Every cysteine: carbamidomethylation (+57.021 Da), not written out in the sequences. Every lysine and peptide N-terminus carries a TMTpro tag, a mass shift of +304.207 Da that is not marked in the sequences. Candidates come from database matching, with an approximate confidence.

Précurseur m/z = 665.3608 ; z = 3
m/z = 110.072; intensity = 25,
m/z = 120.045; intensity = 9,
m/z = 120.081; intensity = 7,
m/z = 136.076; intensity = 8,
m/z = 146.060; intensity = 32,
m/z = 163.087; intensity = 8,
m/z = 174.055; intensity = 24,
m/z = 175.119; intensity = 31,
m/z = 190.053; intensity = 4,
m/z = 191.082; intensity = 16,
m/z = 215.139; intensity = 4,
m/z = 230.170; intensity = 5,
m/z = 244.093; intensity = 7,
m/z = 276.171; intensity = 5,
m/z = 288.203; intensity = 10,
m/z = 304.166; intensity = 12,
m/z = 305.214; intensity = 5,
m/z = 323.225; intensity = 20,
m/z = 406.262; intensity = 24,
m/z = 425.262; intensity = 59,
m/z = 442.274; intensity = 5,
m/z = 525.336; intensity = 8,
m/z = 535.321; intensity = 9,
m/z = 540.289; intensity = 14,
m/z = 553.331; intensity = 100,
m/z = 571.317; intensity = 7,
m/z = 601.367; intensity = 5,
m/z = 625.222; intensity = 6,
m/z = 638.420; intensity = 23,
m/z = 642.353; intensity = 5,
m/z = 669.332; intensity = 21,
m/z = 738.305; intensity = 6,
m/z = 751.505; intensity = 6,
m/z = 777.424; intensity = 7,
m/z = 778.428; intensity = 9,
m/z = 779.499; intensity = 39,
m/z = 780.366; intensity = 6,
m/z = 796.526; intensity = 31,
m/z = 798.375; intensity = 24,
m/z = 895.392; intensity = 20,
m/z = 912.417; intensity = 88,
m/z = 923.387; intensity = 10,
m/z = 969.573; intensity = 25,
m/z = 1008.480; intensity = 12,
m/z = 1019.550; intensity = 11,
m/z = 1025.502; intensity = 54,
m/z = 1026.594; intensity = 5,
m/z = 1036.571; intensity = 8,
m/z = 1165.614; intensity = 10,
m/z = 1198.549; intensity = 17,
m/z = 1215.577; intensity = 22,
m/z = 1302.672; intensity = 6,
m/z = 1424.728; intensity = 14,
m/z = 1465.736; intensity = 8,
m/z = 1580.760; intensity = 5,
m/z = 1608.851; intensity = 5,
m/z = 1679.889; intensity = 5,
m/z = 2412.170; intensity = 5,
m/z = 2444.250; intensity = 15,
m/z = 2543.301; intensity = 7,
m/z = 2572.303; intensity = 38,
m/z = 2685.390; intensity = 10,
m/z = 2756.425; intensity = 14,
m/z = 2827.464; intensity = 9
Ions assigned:
| m/z | ion |
|---|---|
| 175.119 | y1 +R |
| 288.203 | y2 +I |
| 425.262 | y3 +H |
| 540.289 | y4 +D |
| 669.332 | y5 +E |
| 798.375 | y6 +E |
| 912.417 | y7 +N |
| 1025.502 | y8 +I |
| 1215.577 | y9 +W[+3.9949] |
| 406.262 | b1 +T |
| 553.331 | b2 +F |
| 779.499 | b4 +LI |
| 969.573 | b5 +W[+3.9949] |
| 780.366 | y6-H2O |
| 895.392 | y7-NH3 |
| 1008.480 | y8-NH3 |
| 1198.549 | y9-NH3 |
| 1424.728 | y11-NH3 |
| 535.321 | b2-H2O |
| 525.336 | a2 |
| 638.420 | a3 |
| 751.505 | a4 |
| 244.093 | int(NE) |
| 276.171 | int(IW[+3.9949]-CO) |
| 304.166 | int(IW[+3.9949]) |
| 110.072 | H immonium |
| 120.081 | F immonium |
| 305.214 | intact tag |
Best hit: TFLIW[+3.9949]INEEDHIR (probable)
Molecular formula: C85[13C]7H141N21[15N]2O26; Calculated mass: 1993.0594 Da; Error: +0.6 ppm; Matched intensity: 64%; Bond coverage: 11 of 12; Neutral mass: 1993.061 Da

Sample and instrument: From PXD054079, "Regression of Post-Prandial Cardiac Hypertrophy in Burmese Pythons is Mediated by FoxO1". Source organism: Python bivittatus. The protein sample was treated with trypsin for digestion. MS used: Q Exactive HF-X. The peak lists were processed by MaxQuant, which moves fragments of known charge to their 1+ m/z.